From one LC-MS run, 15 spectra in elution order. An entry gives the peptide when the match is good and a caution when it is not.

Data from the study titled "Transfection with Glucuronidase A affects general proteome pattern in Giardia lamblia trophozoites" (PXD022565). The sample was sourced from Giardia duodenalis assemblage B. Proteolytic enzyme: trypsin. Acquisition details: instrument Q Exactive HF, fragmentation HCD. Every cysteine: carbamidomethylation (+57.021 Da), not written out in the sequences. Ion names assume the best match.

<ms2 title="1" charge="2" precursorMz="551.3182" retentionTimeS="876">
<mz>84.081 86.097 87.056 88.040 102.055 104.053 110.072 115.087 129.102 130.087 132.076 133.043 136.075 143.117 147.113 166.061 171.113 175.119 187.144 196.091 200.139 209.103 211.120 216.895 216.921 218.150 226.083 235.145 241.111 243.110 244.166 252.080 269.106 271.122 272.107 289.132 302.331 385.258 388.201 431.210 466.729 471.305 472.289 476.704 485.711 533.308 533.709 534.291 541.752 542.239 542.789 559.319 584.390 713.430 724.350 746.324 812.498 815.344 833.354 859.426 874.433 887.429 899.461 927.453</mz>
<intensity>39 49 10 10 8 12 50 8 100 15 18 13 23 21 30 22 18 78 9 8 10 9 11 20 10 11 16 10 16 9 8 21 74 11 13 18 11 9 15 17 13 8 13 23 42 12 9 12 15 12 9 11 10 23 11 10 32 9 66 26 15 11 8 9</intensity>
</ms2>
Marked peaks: 147.113: y_1 +K, 244.166: y_2 +P, 471.305: y_4 +AR, 584.390: y_5 +I, 713.430: y_6 +E, 812.498: y_7 +V, 289.132: b_2 +CK, 388.201: b_3 +V, 129.102: y_1-H2O, 130.087: y_1-NH3, 271.122: b_2-H2O, 272.107: b_2-NH3, 133.043: a_1, 84.081: K-NH3 immonium, 86.097: L/I immonium, 102.055: E immonium
What it could be:
#1 CKVEIARPK isolated at M+1 | high, 99%
Elemental formula: C47H85N15O13S; Monoisotopic mass: 1099.6172 Da

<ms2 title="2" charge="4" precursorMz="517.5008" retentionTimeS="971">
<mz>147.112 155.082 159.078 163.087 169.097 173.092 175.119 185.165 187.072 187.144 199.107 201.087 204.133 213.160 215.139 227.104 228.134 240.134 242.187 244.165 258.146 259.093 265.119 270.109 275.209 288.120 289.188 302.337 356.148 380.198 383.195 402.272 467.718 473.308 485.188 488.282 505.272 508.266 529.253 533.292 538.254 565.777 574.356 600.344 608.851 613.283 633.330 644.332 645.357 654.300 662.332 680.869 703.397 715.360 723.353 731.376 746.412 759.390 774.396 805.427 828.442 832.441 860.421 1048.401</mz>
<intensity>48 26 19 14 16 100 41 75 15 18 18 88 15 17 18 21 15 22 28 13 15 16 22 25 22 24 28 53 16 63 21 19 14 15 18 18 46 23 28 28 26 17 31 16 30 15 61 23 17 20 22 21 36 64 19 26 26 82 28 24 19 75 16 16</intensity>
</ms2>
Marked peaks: 147.112: y_1 +K, 275.209: y_2 +K, 533.292: y_4 +EE, 662.332: y_5 +E, 759.390: y_6 +P, 380.198: y_6²⁺, 860.421: y_7 +T, 242.187: b_2 +LK, 538.254: b_9²⁺, 654.300: b_11²⁺ +MT, 258.146: y_4-H2O²⁺, 644.332: y_5-H2O, 529.253: b_9-H2O²⁺, 485.188: internal PEEE, 613.283: internal PEEEK
What it could be:
#1 LKYESEHTSMTPEEEKK isolated at M+1 | high, 99%
Elemental formula: C88H140N22O33S; Monoisotopic mass: 2064.9674 Da

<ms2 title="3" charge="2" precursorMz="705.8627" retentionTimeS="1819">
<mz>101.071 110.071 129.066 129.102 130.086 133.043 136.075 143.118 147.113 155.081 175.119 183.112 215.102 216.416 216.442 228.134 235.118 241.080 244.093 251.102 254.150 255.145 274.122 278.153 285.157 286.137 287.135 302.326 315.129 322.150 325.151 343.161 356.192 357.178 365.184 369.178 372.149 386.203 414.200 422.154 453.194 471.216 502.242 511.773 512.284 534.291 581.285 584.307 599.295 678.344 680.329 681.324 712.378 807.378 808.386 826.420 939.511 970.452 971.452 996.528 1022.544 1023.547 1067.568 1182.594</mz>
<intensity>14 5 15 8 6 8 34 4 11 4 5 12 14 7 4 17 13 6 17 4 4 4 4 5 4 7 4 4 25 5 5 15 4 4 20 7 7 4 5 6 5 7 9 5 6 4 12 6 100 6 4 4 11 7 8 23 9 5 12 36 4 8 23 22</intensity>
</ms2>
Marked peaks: 147.113: y_1 +K, 278.153: y_2 +M, 365.184: y_3 +S, 502.242: y_4 +H, 599.295: y_5 +P, 712.378: y_6 +I, 826.420: y_7 +N, 939.511: y_8 +L, 996.528: y_9 +G, 1067.568: y_10 +A, 534.291: y_10²⁺, 1182.594: y_11 +D, 129.066: b_2 +GA, 228.134: b_3 +V, 343.161: b_4 +D, 414.200: b_5 +A, 471.216: b_6 +G, 584.307: b_7 +L, 129.102: y_1-H2O, 130.086: y_1-NH3, 581.285: y_5-H2O, 325.151: b_4-H2O, 680.329: b_8-H2O, 681.324: b_8-NH3, 101.071: a_2, 386.203: a_5, 215.102: internal VD, 235.118: internal PH, 244.093: internal DAG, 285.157: internal GLN, 286.137: internal AVD, 322.150: internal PHS, 356.192: internal AGLN, 357.178: internal AVDA, 453.194: internal PHSM, 110.071: H immonium
What it could be:
#1 GAVDAGLNIPHSMK isolated at M+1 | high, 99%
Elemental formula: C60H100N18O19S; Monoisotopic mass: 1408.7133 Da

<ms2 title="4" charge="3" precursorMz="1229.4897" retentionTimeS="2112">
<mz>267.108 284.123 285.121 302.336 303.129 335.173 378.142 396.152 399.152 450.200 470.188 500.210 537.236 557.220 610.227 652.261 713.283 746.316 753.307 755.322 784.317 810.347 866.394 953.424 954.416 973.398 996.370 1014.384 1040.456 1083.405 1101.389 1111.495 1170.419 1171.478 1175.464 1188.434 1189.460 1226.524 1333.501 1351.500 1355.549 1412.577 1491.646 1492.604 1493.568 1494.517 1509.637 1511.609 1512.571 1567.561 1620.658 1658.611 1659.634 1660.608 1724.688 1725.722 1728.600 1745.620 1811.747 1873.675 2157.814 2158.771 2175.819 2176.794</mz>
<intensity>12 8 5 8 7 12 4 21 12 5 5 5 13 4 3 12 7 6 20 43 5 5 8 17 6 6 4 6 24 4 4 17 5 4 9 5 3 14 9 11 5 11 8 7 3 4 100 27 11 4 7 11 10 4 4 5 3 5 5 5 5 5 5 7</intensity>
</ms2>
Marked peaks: 335.173: y_3 +GMK, 450.200: y_4 +D, 537.236: y_5 +S, 652.261: y_6 +D, 753.307: y_7 +T, 866.394: y_8 +L, 953.424: y_9 +S, 1040.456: y_10 +S, 1111.495: y_11 +A, 1226.524: y_12 +D, 1355.549: y_13 +E, 1412.577: y_14 +G, 1509.637: y_15 +P, 755.322: y_15²⁺, 1811.747: y_18 +SSQ, 267.108: b_2 +EH, 396.152: b_3 +E, 713.283: b_6 +PGY, 784.317: b_7 +A, 1014.384: b_9 +DD, 1188.434: b_11 +SS, 1351.500: b_12 +Y, 1658.611: b_14 +CF, 1745.620: b_15 +S, 1873.675: b_16 +Q, 2175.819: b_19 +SSQ, 1491.646: y_15-H2O, 1492.604: y_15-NH3, 746.316: y_15-H2O²⁺, 1620.658: y_16-NH3, 810.347: y_16-H2O²⁺, 378.142: b_3-H2O, 996.370: b_9-H2O, 1083.405: b_10-H2O, 1170.419: b_11-H2O, 1333.501: b_12-H2O, 2157.814: b_19-H2O, 2158.771: b_19-NH3, 284.123: internal EPG, 285.121: internal SQS-H2O, 303.129: internal SQS, 399.152: internal PGED, 470.188: internal PGEDA, 557.220: internal PGEDAS
What it could be:
#1 EHEPGYADDSSYCFSQSSQPGEDASSLTDSDGMK isolated at M+2 | high, 99%
Elemental formula: C150H218N40O65S2; Monoisotopic mass: 3683.4424 Da

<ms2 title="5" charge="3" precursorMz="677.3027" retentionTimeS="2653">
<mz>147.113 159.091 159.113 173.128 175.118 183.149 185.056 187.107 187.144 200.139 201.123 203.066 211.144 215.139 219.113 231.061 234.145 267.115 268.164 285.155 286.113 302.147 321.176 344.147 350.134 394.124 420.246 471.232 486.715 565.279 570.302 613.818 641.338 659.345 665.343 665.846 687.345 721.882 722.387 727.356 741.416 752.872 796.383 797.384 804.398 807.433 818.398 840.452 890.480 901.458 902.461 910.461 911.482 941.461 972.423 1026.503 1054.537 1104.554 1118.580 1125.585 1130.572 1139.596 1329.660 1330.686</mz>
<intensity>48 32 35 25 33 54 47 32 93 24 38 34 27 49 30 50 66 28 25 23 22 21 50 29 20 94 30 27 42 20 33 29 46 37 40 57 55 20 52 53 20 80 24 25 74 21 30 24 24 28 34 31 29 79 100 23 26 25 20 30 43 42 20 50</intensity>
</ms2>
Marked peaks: 147.113: y_1 +K, 570.302: y_6, 641.338: y_7 +A, 321.176: y_7²⁺, 804.398: y_8 +Y, 941.461: y_9 +H, 471.232: y_9²⁺, 1054.537: y_10 +L, 1125.585: y_11 +A, 613.818: y_12²⁺ +T, 687.345: y_13²⁺ +F, 752.872: y_14²⁺ +M, 818.398: y_15²⁺ +M, 231.061: b_2 +DD, 394.124: b_3 +Y, 203.066: a_2
What it could be:
#1 DDYMMFTALHYAAASGHK isolated at M+1 | high, 99%
Elemental formula: C90H129N23O27S2; Monoisotopic mass: 2027.8870 Da

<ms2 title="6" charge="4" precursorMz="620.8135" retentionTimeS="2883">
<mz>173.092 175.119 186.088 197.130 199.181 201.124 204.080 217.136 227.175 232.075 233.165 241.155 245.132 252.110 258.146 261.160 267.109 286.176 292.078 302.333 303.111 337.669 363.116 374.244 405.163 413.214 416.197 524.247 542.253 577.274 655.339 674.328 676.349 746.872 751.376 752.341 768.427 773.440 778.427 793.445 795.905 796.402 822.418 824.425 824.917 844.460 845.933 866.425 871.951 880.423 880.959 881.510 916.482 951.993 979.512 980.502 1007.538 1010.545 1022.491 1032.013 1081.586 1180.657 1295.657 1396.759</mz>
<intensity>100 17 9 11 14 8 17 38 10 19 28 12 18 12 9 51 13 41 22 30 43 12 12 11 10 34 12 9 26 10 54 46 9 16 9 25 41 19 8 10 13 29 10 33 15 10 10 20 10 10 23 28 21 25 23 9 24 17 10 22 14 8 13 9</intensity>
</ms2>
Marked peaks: 413.214: y_3 +HEK, 542.253: y_4 +E, 655.339: y_5 +L, 768.427: y_6 +L, 881.510: y_7 +L, 1010.545: y_8 +E, 1081.586: y_9 +A, 1180.657: y_10 +V, 795.905: y_14²⁺, 824.425: y_15²⁺ +G, 880.959: y_16²⁺ +I, 916.482: y_17²⁺ +A, 951.993: y_18²⁺ +A, 1032.013: y_19²⁺ +C, 173.092: b_2 +TA, 286.176: b_3 +L, 258.146: y_2-H2O, 524.247: y_4-H2O, 871.951: y_16-H2O²⁺, 199.181: internal LL-CO, 204.080: internal CA-CO, 217.136: internal LM-CO, 227.175: internal LL, 232.075: internal CA, 245.132: internal LM, 252.110: internal GGH, 267.109: internal EH, 292.078: internal MC, 303.111: internal CAA, 363.116: internal MCA, 405.163: internal LMC, 416.197: internal CAAI, 796.402: y_14²⁺ 13C
What it could be:
#1 TALMCAAIGGHTDVAELLLEHEK isolated at M+1 | high, 99%
Elemental formula: C106H175N29O35S2; Monoisotopic mass: 2478.2247 Da

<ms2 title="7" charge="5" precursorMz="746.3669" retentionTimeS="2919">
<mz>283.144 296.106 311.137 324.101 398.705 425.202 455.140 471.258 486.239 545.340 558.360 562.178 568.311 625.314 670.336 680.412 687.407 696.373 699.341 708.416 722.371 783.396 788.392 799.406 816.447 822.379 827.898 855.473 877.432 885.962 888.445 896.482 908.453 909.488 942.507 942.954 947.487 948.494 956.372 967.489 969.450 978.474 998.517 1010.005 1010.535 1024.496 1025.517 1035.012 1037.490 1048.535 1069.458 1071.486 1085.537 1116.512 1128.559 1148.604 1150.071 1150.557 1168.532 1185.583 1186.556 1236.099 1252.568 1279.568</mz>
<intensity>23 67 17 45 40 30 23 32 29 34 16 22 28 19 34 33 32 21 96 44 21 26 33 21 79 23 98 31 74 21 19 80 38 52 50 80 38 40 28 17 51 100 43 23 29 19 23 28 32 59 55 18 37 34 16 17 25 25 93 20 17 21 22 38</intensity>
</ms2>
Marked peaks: 425.202: y_3 +YDK, 625.314: y_5 +TV, 788.392: y_6 +Y, 998.517: y_8 +PI, 827.898: y_14²⁺, 877.432: y_15²⁺ +V, 942.954: y_16²⁺ +M, 978.474: y_17²⁺ +A, 1035.012: y_18²⁺ +L, 1085.537: y_19²⁺ +T, 1150.071: y_20²⁺ +E, 1185.583: y_21²⁺ +A, 1236.099: y_22²⁺ +T, 471.258: b_4, 568.311: b_5 +P, 699.341: b_6 +M, 398.705: b_7²⁺ +P, 909.488: b_8 +L, 486.239: internal KEPM
What it could be:
#1 NVKEPMPLMSQTAETLAMVGSCHSKPIYTVYDK isolated at M+2 | fairly high, 95%
Elemental formula: C162H261N41O51S4; Monoisotopic mass: 3724.7973 Da

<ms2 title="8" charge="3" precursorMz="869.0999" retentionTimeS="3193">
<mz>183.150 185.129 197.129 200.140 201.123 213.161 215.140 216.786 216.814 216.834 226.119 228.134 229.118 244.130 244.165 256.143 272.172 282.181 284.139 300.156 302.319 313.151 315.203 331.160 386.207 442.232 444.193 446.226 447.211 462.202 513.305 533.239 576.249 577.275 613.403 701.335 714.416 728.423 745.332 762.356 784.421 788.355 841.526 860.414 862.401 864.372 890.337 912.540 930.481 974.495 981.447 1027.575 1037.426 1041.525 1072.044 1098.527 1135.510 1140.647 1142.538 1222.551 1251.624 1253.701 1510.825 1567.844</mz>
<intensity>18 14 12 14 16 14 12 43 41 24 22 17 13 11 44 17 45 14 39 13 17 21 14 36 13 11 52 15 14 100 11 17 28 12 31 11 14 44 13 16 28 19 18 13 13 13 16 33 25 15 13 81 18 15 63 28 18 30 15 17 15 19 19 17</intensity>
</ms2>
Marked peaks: 244.165: y_2 +PK, 315.203: y_3 +A, 613.403: y_6 +GLK, 728.423: y_7 +D, 912.540: y_9 +AI, 1027.575: y_10 +D, 1140.647: y_11 +I, 1510.825: y_14 +PCL, 1567.844: y_15 +G, 784.421: y_15²⁺, 930.481: y_17²⁺ +YE, 1072.044: y_19²⁺ +PW, 331.160: b_3 +SDK, 462.202: b_4 +M, 745.332: b_6 +PW, 1037.426: b_8 +YE, 313.151: b_3-H2O, 444.193: b_4-H2O, 185.129: internal AI, 200.140: internal KA, 201.123: internal ID-CO, 229.118: internal ID, 244.130: internal DK, 256.143: internal PW-CO, 284.139: internal PW, 300.156: internal IDA
What it could be:
#1 SDKMPWYEGPCLIDAIDGLKAPK isolated at M+1 | high, 99%
Elemental formula: C117H182N28O35S2; Monoisotopic mass: 2603.2764 Da

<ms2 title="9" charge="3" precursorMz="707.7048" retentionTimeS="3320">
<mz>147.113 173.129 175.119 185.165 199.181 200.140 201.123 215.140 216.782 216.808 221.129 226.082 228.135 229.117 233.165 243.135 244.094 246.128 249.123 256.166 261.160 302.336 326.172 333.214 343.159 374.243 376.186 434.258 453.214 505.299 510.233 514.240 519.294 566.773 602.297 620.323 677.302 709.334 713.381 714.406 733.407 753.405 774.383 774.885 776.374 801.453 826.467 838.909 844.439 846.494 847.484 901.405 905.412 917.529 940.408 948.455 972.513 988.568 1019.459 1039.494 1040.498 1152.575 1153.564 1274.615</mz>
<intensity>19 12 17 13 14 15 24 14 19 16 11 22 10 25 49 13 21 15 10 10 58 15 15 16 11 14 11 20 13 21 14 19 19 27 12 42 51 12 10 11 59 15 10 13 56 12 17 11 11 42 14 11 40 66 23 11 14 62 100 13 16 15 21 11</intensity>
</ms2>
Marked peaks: 147.113: y_1 +K, 333.214: y_3 +SV, 434.258: y_4 +T, 505.299: y_5 +A, 620.323: y_6 +D, 733.407: y_7 +I, 846.494: y_8 +L, 917.529: y_9 +A, 988.568: y_10 +A, 514.240: b_4, 677.302: b_5 +Y, 776.374: b_6 +V, 905.412: b_7 +E, 453.214: b_7²⁺, 1019.459: b_8 +N, 510.233: b_8²⁺, 566.773: b_9²⁺ +I, 602.297: b_10²⁺ +A, 1274.615: b_11 +A, 200.140: internal NI-CO, 201.123: internal VE-CO, 226.082: internal EN-H2O, 228.135: internal NI, 229.117: internal VE, 244.094: internal EN, 256.166: internal IAA, 343.159: internal VEN
What it could be:
#1 HTQFYVENIAALIDATSVK isolated at M+1 | high, 99%
Elemental formula: C96H150N24O30; Monoisotopic mass: 2119.0950 Da

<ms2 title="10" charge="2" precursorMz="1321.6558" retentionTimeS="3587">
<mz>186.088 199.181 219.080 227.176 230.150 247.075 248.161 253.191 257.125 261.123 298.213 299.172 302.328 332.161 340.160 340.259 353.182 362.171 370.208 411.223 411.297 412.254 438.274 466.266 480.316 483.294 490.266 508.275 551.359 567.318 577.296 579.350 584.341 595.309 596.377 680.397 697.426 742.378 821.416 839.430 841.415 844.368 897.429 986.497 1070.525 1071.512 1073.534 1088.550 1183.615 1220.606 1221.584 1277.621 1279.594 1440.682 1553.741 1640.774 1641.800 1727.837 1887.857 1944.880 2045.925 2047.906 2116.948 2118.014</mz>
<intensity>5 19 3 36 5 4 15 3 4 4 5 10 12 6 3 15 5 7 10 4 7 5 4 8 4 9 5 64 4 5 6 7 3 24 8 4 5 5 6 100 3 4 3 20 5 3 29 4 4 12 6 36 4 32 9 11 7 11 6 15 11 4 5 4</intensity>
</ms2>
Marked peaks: 248.161: y_2 +TK, 411.223: y_3 +Y, 508.275: y_4 +P, 595.309: y_5 +S, 742.378: y_6 +F, 839.430: y_7 +P, 986.497: y_8 +F, 1073.534: y_9 +S, 1220.606: y_10 +F, 1277.621: y_11 +G, 1440.682: y_12 +Y, 1727.837: y_15 +SSI, 1887.857: y_16 +C, 1944.880: y_17 +G, 2045.925: y_18 +T, 2116.948: y_19 +A, 227.176: b_2 +LI, 340.259: b_3 +I, 411.297: b_4 +A, 596.377: b_6 +NA, 697.426: b_7 +T, 1088.550: b_11, 230.150: y_2-H2O, 490.266: y_4-H2O, 577.296: y_5-H2O, 821.416: y_7-H2O, 579.350: b_6-NH3, 680.397: b_7-NH3, 1070.525: b_11-H2O, 1071.512: b_11-NH3, 1183.615: b_12-H2O, 199.181: a_2, 186.088: internal AN, 257.125: internal ANA, 261.123: internal PY, 298.213: internal IIA, 299.172: internal IAN, 332.161: internal SFP, 362.171: internal PYT, 370.208: internal IANA, 412.254: internal IIAN
What it could be:
#1 LIIANATGCSSIYGFSFPFSPYTK isolated at M+1 | high, 99%
Elemental formula: C124H181N27O35S; Monoisotopic mass: 2640.2934 Da

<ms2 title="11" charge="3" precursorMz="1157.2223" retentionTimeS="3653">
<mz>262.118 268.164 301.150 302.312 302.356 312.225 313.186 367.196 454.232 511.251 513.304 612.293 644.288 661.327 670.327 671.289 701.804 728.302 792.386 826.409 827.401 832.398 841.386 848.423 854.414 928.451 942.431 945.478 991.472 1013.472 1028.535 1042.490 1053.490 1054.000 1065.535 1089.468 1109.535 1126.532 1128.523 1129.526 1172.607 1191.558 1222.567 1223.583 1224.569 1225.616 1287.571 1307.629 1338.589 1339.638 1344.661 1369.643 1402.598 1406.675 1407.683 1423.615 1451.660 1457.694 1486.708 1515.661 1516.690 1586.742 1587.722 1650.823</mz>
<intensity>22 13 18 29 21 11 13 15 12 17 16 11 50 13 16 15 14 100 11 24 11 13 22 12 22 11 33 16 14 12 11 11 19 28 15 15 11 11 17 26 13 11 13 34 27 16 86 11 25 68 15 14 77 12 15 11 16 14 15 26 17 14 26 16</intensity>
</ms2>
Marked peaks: 367.196: y_3 +YGK, 454.232: y_4 +S, 511.251: y_5 +G, 671.289: y_6 +C, 728.302: y_7 +G, 841.386: y_8 +I, 942.431: y_9 +T, 1089.468: y_10 +M[Oxidation], 1287.571: y_12 +PT, 644.288: y_12²⁺, 1402.598: y_13 +D, 701.804: y_13²⁺, 1515.661: y_14 +L, 1586.742: y_15 +A, 312.225: b_3 +IVV, 513.304: b_5 +NS, 1344.661: b_14, 612.293: y_12-CH4SO²⁺, 1338.589: y_13-CH4SO, 1053.490: y_19-H2O²⁺, 1224.569: y_23-H2O²⁺, 262.118: internal NF, 301.150: internal VNS, 313.186: internal VVN, 1054.000: y_19-H2O²⁺ 13C
What it could be:
#1 IVVNSPSTFGGIGDLYNFALDPTM[Oxidation]TIGCGSYGK isolated at M+2 | low, 45%
#2 IVVNSPSTFGGIGDLYNFAIDPTM[Oxidation]TIGCGSYGK isolated at M+2 | low, 45%
Leucine and isoleucine cannot be told apart here.

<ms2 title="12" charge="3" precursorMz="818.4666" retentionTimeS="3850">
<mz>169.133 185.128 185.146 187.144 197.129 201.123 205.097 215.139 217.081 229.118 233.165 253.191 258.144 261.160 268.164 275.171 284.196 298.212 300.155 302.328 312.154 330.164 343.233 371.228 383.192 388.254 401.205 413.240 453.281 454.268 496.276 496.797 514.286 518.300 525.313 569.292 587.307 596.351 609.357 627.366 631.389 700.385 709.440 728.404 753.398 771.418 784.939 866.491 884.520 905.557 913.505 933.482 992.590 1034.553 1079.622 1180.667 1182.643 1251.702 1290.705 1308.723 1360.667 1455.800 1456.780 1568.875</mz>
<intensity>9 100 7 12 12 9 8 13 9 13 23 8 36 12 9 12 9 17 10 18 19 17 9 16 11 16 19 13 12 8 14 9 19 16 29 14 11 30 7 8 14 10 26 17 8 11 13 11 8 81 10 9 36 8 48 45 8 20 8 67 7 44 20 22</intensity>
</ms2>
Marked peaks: 275.171: y_2 +QK, 388.254: y_3 +L, 525.313: y_4 +H, 596.351: y_5 +A, 709.440: y_6 +L, 905.557: y_8 +PV, 453.281: y_8²⁺, 992.590: y_9 +S, 496.797: y_9²⁺, 1079.622: y_10 +S, 1180.667: y_11 +T, 1251.702: y_12 +A, 1308.723: y_13 +G, 1455.800: y_14 +F, 728.404: y_14²⁺, 1568.875: y_15 +L, 784.939: y_15²⁺, 913.505: y_18²⁺ +SGI, 185.128: b_2 +LA, 298.212: b_3 +L, 413.240: b_4 +D, 514.286: b_5 +T, 627.366: b_6 +L, 771.418: b_8 +SG, 258.144: y_2-NH3, 371.228: y_3-NH3, 1290.705: y_13-H2O, 496.276: b_5-H2O, 609.357: b_6-H2O, 866.491: b_9-H2O, 169.133: internal PV-CO, 187.144: internal TL-CO, 197.129: internal PV, 201.123: internal LS, 205.097: internal FG, 215.139: internal TL, 217.081: internal DT, 229.118: internal LD, 233.165: internal LF-CO, 261.160: internal LF, 284.196: internal GIL, 300.155: internal ALD, 312.154: internal LDT-H2O, 330.164: internal LDT, 401.205: internal ALDT, 631.389: internal PVLAHL
What it could be:
#1 LALDTLSGILFGATSSPVLAHLQK isolated at M+1 | high, 99%
Elemental formula: C112H186N28O33; Monoisotopic mass: 2451.3737 Da

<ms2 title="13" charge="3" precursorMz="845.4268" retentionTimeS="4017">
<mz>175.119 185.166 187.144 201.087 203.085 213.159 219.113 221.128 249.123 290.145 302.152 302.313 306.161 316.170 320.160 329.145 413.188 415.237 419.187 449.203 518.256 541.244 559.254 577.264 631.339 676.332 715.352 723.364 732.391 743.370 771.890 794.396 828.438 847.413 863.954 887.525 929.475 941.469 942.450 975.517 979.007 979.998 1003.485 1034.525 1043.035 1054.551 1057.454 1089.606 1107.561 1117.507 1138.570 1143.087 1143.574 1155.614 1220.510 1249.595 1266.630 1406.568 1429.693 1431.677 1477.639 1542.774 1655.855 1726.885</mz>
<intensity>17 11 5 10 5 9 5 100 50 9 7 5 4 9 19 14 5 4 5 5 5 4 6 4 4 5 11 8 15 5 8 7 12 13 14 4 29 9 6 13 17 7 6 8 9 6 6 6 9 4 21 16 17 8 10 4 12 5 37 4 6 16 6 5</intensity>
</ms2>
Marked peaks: 175.119: y_1 +R, 290.145: y_2 +D, 419.187: y_3 +E, 518.256: y_4 +V, 631.339: y_5 +L, 316.170: y_5²⁺, 732.391: y_6 +T, 847.413: y_7 +D, 975.517: y_8 +K, 1138.570: y_9 +Y, 1266.630: y_10 +Q, 1429.693: y_11 +Y, 715.352: y_11²⁺, 1542.774: y_12 +I, 771.890: y_12²⁺, 1655.855: y_13 +L, 828.438: y_13²⁺, 1726.885: y_14 +A, 863.954: y_14²⁺, 929.475: y_15²⁺ +M, 979.007: y_16²⁺ +V, 1043.035: y_17²⁺ +Q, 1107.561: y_18²⁺ +E, 1143.087: y_19²⁺ +A, 249.123: b_2 +TF, 320.160: b_3 +A, 449.203: b_4 +E, 577.264: b_5 +Q, 676.332: b_6 +V, 1249.595: y_10-NH3, 1034.525: y_17-NH3²⁺, 302.152: b_3-H2O, 559.254: b_5-H2O, 221.128: a_2, 185.166: internal LV-CO, 201.087: internal AE, 203.085: internal MA, 213.159: internal LV, 219.113: internal FA, 329.145: internal AEQ, 415.237: internal VMAL
What it could be:
#1 TFAEQVMALIYQYKDTLVEDR isolated at M+1 | high, 99%
Elemental formula: C114H177N27O36S; Monoisotopic mass: 2532.2570 Da

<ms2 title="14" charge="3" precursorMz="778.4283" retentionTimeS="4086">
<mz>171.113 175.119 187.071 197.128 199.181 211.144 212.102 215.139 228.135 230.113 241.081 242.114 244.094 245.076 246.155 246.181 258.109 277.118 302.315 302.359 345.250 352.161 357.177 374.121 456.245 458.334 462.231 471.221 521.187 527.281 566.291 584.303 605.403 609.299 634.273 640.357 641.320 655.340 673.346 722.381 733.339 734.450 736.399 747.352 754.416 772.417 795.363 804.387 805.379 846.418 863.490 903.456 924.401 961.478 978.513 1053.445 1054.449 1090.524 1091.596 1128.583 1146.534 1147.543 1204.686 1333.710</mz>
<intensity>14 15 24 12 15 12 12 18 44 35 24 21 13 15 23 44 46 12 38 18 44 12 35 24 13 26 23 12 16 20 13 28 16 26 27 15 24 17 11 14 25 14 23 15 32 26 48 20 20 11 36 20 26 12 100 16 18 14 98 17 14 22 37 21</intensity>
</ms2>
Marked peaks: 246.181: y_2 +VK, 345.250: y_3 +V, 458.334: y_4 +L, 605.403: y_5 +F, 734.450: y_6 +E, 863.490: y_7 +E, 978.513: y_8 +D, 1091.596: y_9 +I, 1204.686: y_10 +I, 1333.710: y_11 +E, 673.346: b_7, 772.417: b_8 +V, 1128.583: b_11 +VQE, 961.478: y_8-NH3, 722.381: y_12-H2O²⁺, 242.114: b_3-H2O, 471.221: b_5-H2O, 584.303: b_6-H2O, 655.340: b_7-H2O, 754.416: b_8-H2O, 171.113: internal AV, 197.128: internal TI-H2O, 212.102: internal TQ-H2O, 215.139: internal TI, 228.135: internal VQ, 230.113: internal TQ, 245.076: internal DE, 258.109: internal QE, 277.118: internal EF, 357.177: internal VQE, 374.121: internal DEE, 456.245: internal VVQE, 521.187: internal DEEF
What it could be:
#1 GTTQTIAVVQEIIDEEFLVVK isolated at M+1 | high, 99%
Elemental formula: C105H174N24O35; Monoisotopic mass: 2331.2573 Da

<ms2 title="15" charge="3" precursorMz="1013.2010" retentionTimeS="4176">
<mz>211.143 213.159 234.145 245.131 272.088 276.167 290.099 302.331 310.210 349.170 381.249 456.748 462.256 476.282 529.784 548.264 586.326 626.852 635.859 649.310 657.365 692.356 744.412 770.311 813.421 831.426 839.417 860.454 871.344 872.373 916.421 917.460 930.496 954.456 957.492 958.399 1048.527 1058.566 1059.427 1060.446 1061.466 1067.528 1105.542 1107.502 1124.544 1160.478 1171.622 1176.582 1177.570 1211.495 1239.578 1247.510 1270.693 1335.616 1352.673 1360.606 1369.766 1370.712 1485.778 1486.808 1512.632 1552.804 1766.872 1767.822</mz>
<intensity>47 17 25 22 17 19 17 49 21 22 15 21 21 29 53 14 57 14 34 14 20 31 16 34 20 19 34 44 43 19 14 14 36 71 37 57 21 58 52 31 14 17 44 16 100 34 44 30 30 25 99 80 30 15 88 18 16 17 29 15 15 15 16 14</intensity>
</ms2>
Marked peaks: 276.167: y_2 +TR, 476.282: y_4 +SL, 692.356: y_6 +SE, 839.417: y_7 +F, 954.456: y_8 +D, 1067.528: y_9 +I, 1124.544: y_10 +G, 1239.578: y_11 +D, 1352.673: y_12 +I, 1552.804: y_14 +SL, 1766.872: y_16 +VD, 586.326: b_5, 657.365: b_6 +A, 744.412: b_7 +S, 831.426: b_8 +S, 930.496: b_9 +V, 1058.566: b_10 +Q, 529.784: b_10²⁺, 1171.622: b_11 +I, 1270.693: b_12 +V, 635.859: b_12²⁺, 1369.766: b_13 +V, 813.421: b_8-H2O, 456.748: b_9-H2O²⁺, 626.852: b_12-H2O²⁺, 213.159: internal IV
What it could be:
#1 RQLSTASSVQIVVDSLIDGIDFSESLTR isolated at M+1 | high, 99%
Elemental formula: C130H218N36O47; Monoisotopic mass: 3035.5775 Da